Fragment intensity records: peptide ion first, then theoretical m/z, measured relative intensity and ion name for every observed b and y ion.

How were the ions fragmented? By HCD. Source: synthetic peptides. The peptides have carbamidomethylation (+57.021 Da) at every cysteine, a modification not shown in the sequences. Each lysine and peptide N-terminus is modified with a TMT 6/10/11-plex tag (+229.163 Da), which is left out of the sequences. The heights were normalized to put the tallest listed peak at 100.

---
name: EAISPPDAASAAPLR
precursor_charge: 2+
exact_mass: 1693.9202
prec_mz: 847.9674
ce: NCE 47
productMz: [175.119, 288.203, 359.213, 385.256, 430.250, 456.293, 527.330, 543.334, 614.362, 630.366, 685.399, 756.436, 871.463, 939.498, 968.516, 1065.569, 1152.601]
int: [37, 1, 100, 15, 79, 8, 4, 24, 3, 23, 2, 22, 2, 2, 3, 4, 2]
label: ["y1", "y2", "b1", "y3", "b2", "y4", "y5", "b3", "y6", "b4", "y7", "y8", "y9", "b7", "y10", "y11", "y12"]

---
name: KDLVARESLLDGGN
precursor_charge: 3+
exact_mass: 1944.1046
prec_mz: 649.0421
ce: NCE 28
productMz: [133.061, 351.731]
int: [33, 100]
label: ["y1", "b2^2+"]

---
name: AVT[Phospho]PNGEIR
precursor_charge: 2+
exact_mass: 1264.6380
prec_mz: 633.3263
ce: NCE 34
productMz: [175.119, 288.203, 301.207, 400.276, 417.246, 474.267, 581.290, 588.310, 685.363, 792.385, 978.450]
int: [31, 72, 28, 22, 2, 44, 8, 2, 100, 1, 7]
label: ["y1", "y2", "b1", "b2", "y3", "y4", "b3", "y5", "y6", "b5", "b7"]

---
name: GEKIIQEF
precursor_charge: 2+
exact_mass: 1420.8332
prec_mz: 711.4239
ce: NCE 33
productMz: [166.086, 287.192, 295.129, 416.234, 423.187, 443.792, 500.334, 564.363, 628.884, 773.492, 886.576, 999.660, 1006.613, 1127.719]
int: [7, 2, 1, 9, 4, 30, 54, 75, 100, 5, 8, 9, 4, 3]
label: ["y1", "b1", "y2", "b2", "y3", "b4^2+", "b5^2+", "b6^2+", "b7^2+", "b3", "b4", "b5", "y6", "b6"]

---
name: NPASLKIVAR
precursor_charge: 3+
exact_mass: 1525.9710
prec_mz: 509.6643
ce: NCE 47
productMz: [175.119, 246.156, 344.213, 345.224, 408.287, 441.266, 458.309, 464.829, 508.345, 512.303, 535.342, 543.863, 591.884, 592.390, 599.335, 641.418, 676.937, 712.419, 815.566, 928.651, 1015.683, 1086.720, 1183.772]
int: [85, 12, 100, 18, 2, 5, 8, 2, 4, 10, 41, 4, 8, 29, 14, 4, 2, 6, 2, 1, 3, 2, 4]
label: ["y1", "y2", "b1", "y3", "y5^2+", "b2", "y4", "y6^2+", "y7^2+", "b3", "b6^2+", "y8^2+", "b7^2+", "y9^2+", "b4", "b8^2+", "b9^2+", "b5", "y5", "y6", "y7", "y8", "y9"]

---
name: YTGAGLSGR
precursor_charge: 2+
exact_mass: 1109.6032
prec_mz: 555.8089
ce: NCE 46
productMz: [175.119, 232.140, 319.172, 393.234, 432.257, 489.278, 494.281, 551.303, 560.315, 617.337, 622.340, 679.361, 718.384, 792.445]
int: [100, 12, 12, 28, 6, 9, 10, 36, 6, 22, 36, 84, 22, 10]
label: ["y1", "y2", "y3", "b1", "y4", "y5", "b2", "b3", "y6", "y7", "b4", "b5", "y8", "b6"]

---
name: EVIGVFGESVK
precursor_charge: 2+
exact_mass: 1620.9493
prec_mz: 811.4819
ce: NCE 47
productMz: [359.213, 376.276, 458.281, 475.344, 562.376, 571.365, 628.387, 727.455, 748.440, 895.509]
int: [100, 19, 36, 4, 4, 10, 17, 4, 2, 2]
label: ["b1", "y1", "b2", "y2", "y3", "b3", "b4", "b5", "y5", "y6"]

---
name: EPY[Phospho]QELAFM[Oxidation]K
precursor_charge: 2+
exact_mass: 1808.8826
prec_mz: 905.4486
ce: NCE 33
productMz: [359.213, 376.276, 456.266, 523.311, 670.380, 699.295, 726.346, 741.417, 827.354, 854.501, 956.396, 983.543, 1069.480, 1140.518, 1287.586, 1451.684]
int: [100, 12, 1, 4, 6, 2, 7, 5, 3, 3, 5, 1, 5, 5, 4, 12]
label: ["b1", "y1", "b2", "y2", "y3", "b3", "y9^2+", "y4", "b4", "y5", "b5", "y6", "b6", "b7", "b8", "y9"]

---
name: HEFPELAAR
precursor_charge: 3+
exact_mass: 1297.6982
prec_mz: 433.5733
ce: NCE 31
productMz: [175.119, 184.118, 246.156, 248.639, 317.193, 322.174, 328.690, 367.229, 370.700, 402.224, 430.277, 435.221, 496.272, 559.320, 643.340, 656.373, 803.441, 869.435]
int: [13, 6, 4, 24, 20, 16, 44, 50, 2, 1, 58, 3, 100, 48, 44, 78, 2, 3]
label: ["y1", "b1^2+", "y2", "b2^2+", "y3", "b3^2+", "y6^2+", "b1", "b4^2+", "y7^2+", "y4", "b5^2+", "b2", "y5", "b3", "y6", "y7", "b5"]

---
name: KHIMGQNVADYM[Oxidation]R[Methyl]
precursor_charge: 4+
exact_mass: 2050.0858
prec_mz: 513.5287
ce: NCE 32
productMz: [189.135, 323.542, 336.170, 342.549, 343.152, 362.747, 385.235, 419.289, 423.250, 456.272, 484.809, 499.233, 577.349, 614.260, 634.371, 683.905, 685.297, 784.366]
int: [8, 1, 2, 1, 2, 12, 11, 13, 20, 7, 15, 12, 47, 22, 100, 7, 36, 2]
label: ["y1", "b4^3+", "y2", "b5^3+", "y5^2+", "b2^2+", "b6^3+", "b3^2+", "b7^3+", "b8^3+", "b4^2+", "y3", "b6^2+", "y4", "b7^2+", "b8^2+", "y5", "y6"]

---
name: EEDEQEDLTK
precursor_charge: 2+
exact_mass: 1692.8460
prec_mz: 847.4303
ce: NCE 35
productMz: [359.213, 376.276, 477.323, 488.255, 590.407, 603.282, 705.434, 732.325, 834.477, 860.383, 962.536, 989.426, 1091.578, 1104.453, 1206.605, 1217.537, 1318.585, 1335.648]
int: [38, 71, 40, 30, 93, 100, 23, 27, 17, 25, 12, 21, 32, 84, 13, 21, 15, 11]
label: ["b1", "y1", "y2", "b2", "y3", "b3", "y4", "b4", "y5", "b5", "y6", "b6", "y7", "b7", "y8", "b8", "b9", "y9"]

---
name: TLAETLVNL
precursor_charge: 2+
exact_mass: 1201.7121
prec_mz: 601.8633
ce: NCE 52
productMz: [132.102, 246.145, 331.218, 444.302, 515.339, 644.382, 745.429]
int: [6, 5, 77, 83, 91, 100, 23]
label: ["y1", "y2", "b1", "b2", "b3", "b4", "b5"]

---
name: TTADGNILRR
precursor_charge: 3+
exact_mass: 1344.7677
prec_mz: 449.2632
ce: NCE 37
productMz: [166.114, 175.119, 222.656, 279.198, 331.220, 336.219, 364.730, 422.243, 432.266, 444.304, 457.762, 503.303, 508.286, 557.388, 586.335, 618.330, 675.351, 728.453, 789.394, 843.480, 902.478, 1015.564]
int: [1, 72, 4, 5, 22, 3, 100, 4, 41, 9, 4, 41, 7, 3, 9, 75, 31, 6, 33, 2, 4, 4]
label: ["y2^2+", "y1", "y3^2+", "y4^2+", "y2", "y5^2+", "y6^2+", "y7^2+", "b2", "y3", "y8^2+", "b3", "y9^2+", "y4", "b9^2+", "b4", "b5", "y6", "b6", "y7", "b7", "y9"]